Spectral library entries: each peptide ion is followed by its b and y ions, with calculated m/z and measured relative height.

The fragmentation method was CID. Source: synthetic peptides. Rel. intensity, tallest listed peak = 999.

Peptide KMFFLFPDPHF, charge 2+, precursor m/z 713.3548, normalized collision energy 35
303.145 [50] "y2+";
400.198 [639] "y3+";
554.280 [20] "b4+";
612.278 [70] "y5+";
630.815 [90] "b10++";
667.364 [80] "b5+";
759.346 [90] "y6+";
814.432 [140] "b6+";
872.430 [20] "y7+";
1019.499 [20] "y8+";
1026.512 [999] "b8+";
1166.567 [20] "y9+";
1297.607 [30] "y10+"

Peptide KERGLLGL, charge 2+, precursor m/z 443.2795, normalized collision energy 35
132.102 [80] "y1+";
189.123 [220] "y2+";
258.145 [40] "b2+";
292.679 [20] "b5++";
302.207 [90] "y3+";
349.221 [929] "b6++";
377.732 [999] "b7++";
379.232 [100] "y7++";
414.246 [70] "b3+";
415.292 [829] "y4+";
471.267 [30] "b4+";
472.313 [10] "y5+";
584.352 [210] "b5+";
628.414 [280] "y6+";
697.436 [350] "b6+";
754.457 [230] "b7+";
757.457 [340] "y7+"

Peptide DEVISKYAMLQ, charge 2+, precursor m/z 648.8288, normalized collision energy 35
245.077 [300] "b2+";
260.160 [230] "y2+";
344.145 [539] "b3+";
391.201 [200] "y3+";
457.229 [330] "b4+";
462.238 [80] "y4+";
477.260 [20] "y8++";
519.252 [30] "b9++";
526.794 [140] "y9++";
544.261 [130] "b5+";
575.794 [220] "b10++";
591.315 [50] "y10++";
625.301 [190] "y5+";
672.356 [80] "b6+";
753.396 [170] "y6+";
835.420 [110] "b7+";
840.428 [999] "y7+";
906.457 [470] "b8+";
953.512 [629] "y8+";
1037.497 [599] "b9+";
1052.581 [150] "y9+";
1150.581 [759] "b10+"

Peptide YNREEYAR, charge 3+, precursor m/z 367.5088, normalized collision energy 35
175.119 [60] "y1+";
205.113 [70] "y3++";
217.611 [20] "b3++";
246.156 [210] "y2+";
269.635 [10] "y4++";
278.114 [90] "b2+";
282.132 [90] "b4++";
334.156 [50] "y5++";
346.654 [300] "b5++";
409.219 [500] "y3+";
412.206 [759] "y6++";
428.185 [40] "b6++";
434.215 [150] "b3+";
469.228 [999] "y7++";
538.262 [60] "y4+";
563.257 [20] "b4+";
667.305 [10] "y5+";
692.300 [30] "b5+"

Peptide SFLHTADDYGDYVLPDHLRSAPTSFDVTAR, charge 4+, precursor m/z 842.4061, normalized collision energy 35
446.272 [40] "y4+";
485.251 [20] "b4+";
497.254 [20] "y9++";
519.943 [20] "y14+++";
561.299 [20] "y5+";
586.298 [20] "b5+";
590.636 [100] "y16+++";
611.754 [20] "b11++";
628.331 [120] "y17+++";
654.339 [10] "y12++";
657.336 [20] "b6+";
661.353 [40] "y18+++";
693.286 [100] "b12++";
708.367 [20] "y6+";
710.881 [30] "y13++";
715.708 [50] "y19+++";
739.352 [20] "b19+++";
742.820 [80] "b13++";
754.050 [40] "y20+++";
768.362 [20] "b20+++";
772.362 [30] "b7+";
773.057 [50] "y21+++";
779.410 [170] "y14++";
792.041 [80] "b21+++";
795.400 [20] "y7+";
799.362 [40] "b14++";
824.392 [90] "b22+++";
827.412 [50] "y22+++";
865.754 [20] "y23+++";
885.450 [999] "y16++";
887.389 [60] "b8+";
896.447 [10] "y8+";
904.096 [70] "y24+++";
905.402 [20] "b16++";
927.775 [70] "y25+++";
936.108 [10] "b25+++";
941.992 [410] "y17++";
961.458 [120] "y26+++";
973.931 [20] "b17++";
974.451 [50] "b26+++";
991.526 [190] "y18++";
993.500 [70] "y9+";
1007.474 [90] "b27+++";
1030.473 [20] "b18++";
1041.156 [20] "b28+++";
1044.839 [10] "y28+++";
1050.453 [20] "b9+";
1064.537 [10] "y10+";
1064.835 [20] "b29+++";
1073.058 [60] "y19++";
1107.474 [20] "b10+";
1108.524 [10] "b19++";
1130.572 [20] "y20++";
1151.569 [20] "y11+";
1159.082 [30] "y21++";
1187.559 [20] "b21++";
1222.501 [100] "b11+";
1385.564 [40] "b12+";
1484.633 [30] "b13+";
1597.717 [20] "b14+"

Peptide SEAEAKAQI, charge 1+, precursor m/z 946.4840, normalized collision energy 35
288.119 [30] "b3+";
331.198 [10] "y3+";
417.162 [90] "b4+";
459.293 [180] "y4+";
488.199 [310] "b5+";
530.330 [200] "y5+";
616.294 [230] "b6+";
659.372 [110] "y6+";
687.331 [999] "b7+";
730.409 [200] "y7+";
815.389 [919] "b8+"

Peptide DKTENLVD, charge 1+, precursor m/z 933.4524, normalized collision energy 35
345.177 [10] "b3+";
474.219 [60] "b4+";
588.262 [70] "b5+";
589.283 [20] "y5+";
690.330 [30] "y6+";
701.346 [280] "b6+";
800.415 [999] "b7+";
818.425 [200] "y7+"

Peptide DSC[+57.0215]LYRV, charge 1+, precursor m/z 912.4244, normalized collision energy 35
363.097 [20] "b3+";
437.251 [10] "y3+";
476.181 [20] "b4+";
550.335 [10] "y4+";
639.244 [20] "b5+";
710.365 [20] "y5+";
795.345 [110] "b6+";
797.397 [999] "y6+"

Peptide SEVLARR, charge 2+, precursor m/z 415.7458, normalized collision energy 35
175.119 [320] "y1+";
217.082 [430] "b2+";
258.174 [70] "y4++";
307.708 [999] "y5++";
316.150 [170] "b3+";
331.220 [40] "y2+";
372.230 [70] "y6++";
402.257 [150] "y3+";
429.234 [30] "b4+";
500.271 [20] "b5+";
515.341 [150] "y4+";
614.410 [60] "y5+";
656.373 [230] "b6+"

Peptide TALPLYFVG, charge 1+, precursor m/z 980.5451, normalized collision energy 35
485.239 [10] "y4+";
496.313 [40] "b5+";
659.376 [250] "b6+";
695.376 [599] "y6+";
806.445 [440] "b7+";
808.460 [140] "y7+";
905.513 [999] "b8+"

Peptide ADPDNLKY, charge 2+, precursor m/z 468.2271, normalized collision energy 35
182.081 [40] "y1+";
187.071 [80] "b2+";
310.176 [20] "y2+";
375.195 [999] "y6++";
377.690 [10] "b7++";
432.709 [20] "y7++";
626.278 [30] "b6+";
749.383 [320] "y6+";
754.373 [60] "b7+"

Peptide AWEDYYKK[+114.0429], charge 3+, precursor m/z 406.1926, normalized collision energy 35
258.124 [340] "b2+";
261.156 [40] "y1+";
276.661 [10] "y3++";
358.192 [70] "y4++";
387.166 [999] "b3+";
389.251 [60] "y2+";
415.706 [20] "y5++";
480.227 [380] "y6++";
502.193 [30] "b4+";
552.314 [400] "y3+";
573.267 [120] "y7++";
665.257 [10] "b5+";
715.377 [20] "y4+";
830.404 [10] "y5+"